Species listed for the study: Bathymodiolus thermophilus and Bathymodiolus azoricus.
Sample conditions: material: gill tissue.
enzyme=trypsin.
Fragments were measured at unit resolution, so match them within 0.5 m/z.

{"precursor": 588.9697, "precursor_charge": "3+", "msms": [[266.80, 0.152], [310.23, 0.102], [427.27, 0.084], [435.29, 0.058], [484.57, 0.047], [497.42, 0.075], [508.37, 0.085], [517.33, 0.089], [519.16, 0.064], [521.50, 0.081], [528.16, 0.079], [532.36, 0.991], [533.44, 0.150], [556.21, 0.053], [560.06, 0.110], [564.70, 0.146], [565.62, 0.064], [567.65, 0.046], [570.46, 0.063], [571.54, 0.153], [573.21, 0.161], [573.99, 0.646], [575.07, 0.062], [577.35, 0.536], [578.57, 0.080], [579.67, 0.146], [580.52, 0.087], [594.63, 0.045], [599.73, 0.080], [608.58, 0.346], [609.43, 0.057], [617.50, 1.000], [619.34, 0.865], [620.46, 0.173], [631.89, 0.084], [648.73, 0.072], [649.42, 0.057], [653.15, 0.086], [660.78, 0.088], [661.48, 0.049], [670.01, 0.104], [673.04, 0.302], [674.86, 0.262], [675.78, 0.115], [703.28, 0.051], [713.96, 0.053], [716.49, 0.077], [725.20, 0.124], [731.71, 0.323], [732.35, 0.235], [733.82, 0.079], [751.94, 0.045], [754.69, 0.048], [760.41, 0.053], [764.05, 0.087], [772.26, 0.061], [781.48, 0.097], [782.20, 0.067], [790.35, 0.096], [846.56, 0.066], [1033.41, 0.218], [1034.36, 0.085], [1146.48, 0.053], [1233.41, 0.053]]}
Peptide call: ANLQTDEFNLSPFLR, very strong, 99%
Elemental formula: C79H121N21O25
Precursor error: +1.7 ppm
Intensity explained: 62%
Bond coverage: 10 of 14
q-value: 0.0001
Measured neutral mass: 1763.887 Da
Labelled peaks: 435.29: y3 | 532.36: y4 | 266.80: y4++ | 619.34: y5 | 310.23: y5++ | 732.35: y6 | 846.56: y7 | 497.42: y8++ | 670.01: y11++ | 733.82: y12++ | 790.35: y13++ | 427.27: b4 | 528.16: b5 | 772.26: b7 | 1033.41: b9 | 517.33: b9++ | 1146.48: b10 | 573.99: b10++ | 1233.41: b11 | 617.50: b11++ | 660.78: y11-H2O++ | 781.48: y13-H2O++ | 508.37: b9-H2O++ | 564.70: b10-H2O++ | 608.58: b11-H2O++ | 533.44: y4 isotope | 620.46: y5 isotope | 1034.36: b9 isotope